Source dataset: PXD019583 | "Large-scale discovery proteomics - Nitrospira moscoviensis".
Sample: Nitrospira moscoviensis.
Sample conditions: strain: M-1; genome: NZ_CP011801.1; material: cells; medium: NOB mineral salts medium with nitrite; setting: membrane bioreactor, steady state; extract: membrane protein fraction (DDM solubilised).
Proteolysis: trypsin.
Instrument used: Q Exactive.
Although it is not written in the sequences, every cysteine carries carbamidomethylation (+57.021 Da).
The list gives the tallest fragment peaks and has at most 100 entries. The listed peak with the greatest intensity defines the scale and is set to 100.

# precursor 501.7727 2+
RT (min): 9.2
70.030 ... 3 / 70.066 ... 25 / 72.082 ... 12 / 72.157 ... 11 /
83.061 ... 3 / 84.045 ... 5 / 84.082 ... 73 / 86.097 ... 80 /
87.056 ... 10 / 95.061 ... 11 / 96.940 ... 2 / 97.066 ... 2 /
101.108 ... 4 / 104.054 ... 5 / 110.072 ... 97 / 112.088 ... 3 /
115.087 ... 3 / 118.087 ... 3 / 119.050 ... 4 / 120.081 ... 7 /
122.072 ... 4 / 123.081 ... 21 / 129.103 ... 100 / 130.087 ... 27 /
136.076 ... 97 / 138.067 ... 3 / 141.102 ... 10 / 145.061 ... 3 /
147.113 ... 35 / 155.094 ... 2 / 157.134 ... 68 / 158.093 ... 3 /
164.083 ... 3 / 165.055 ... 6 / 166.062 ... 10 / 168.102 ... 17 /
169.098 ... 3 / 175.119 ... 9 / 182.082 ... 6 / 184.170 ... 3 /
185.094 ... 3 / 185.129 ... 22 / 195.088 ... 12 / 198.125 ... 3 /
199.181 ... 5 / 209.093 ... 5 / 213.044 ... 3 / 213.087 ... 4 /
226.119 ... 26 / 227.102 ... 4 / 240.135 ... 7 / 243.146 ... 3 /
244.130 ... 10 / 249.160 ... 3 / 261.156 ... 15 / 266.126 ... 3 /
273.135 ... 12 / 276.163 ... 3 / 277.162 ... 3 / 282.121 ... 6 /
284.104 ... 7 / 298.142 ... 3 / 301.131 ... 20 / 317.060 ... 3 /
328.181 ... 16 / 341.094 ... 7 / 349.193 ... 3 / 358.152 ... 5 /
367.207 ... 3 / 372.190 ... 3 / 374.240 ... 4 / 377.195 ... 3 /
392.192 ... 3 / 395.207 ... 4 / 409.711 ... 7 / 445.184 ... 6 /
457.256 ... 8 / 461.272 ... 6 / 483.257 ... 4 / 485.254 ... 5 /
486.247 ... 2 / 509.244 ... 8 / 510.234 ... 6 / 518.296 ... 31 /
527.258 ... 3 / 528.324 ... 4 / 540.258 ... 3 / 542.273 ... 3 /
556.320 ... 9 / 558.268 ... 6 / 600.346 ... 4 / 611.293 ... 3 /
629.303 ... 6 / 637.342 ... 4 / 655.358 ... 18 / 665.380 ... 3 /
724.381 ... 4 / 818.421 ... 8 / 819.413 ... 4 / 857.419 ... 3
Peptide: ALYHGSLNK
Conf.: 0.99
Modifications: none
Calculated mass: 1001.5294 Da
Precursor error: +1.4 ppm
Share of listed intensity explained: 70%
Bonds covered: 7 of 8
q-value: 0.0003
Identified fragments: y(1)-H2O (129.103), imm(Y) (136.076), imm(H) (110.072), imm(L/I) (86.097), imm(K-NH3) (84.082), a(2) (157.134), y(1) (147.113), y(5) (518.296), y(1)-NH3 (130.087), b(2) (185.129), int YH (301.131), y(6) (655.358), y(6)^2 (328.181), y(2) (261.156), int HG (195.088), int YH-CO (273.135), imm(N) (87.056), y(2)-NH3 (244.130), y(8)-H2O^2 (457.256), y(7) (818.421), y(7)^2 (409.711), y(4) (461.272), b(6) (629.303), int HGS (282.121), int YHGS (445.184), b(4) (485.254), int YHG (358.152), imm(K) (101.108), b(7)-H2O (724.381), y(6)-H2O (637.342), y(3) (374.240), int HGSL (395.207), y(2)-H2O (243.146), b(5) (542.273), b(6)-H2O (611.293), int GSLN (372.190), int GS (145.061)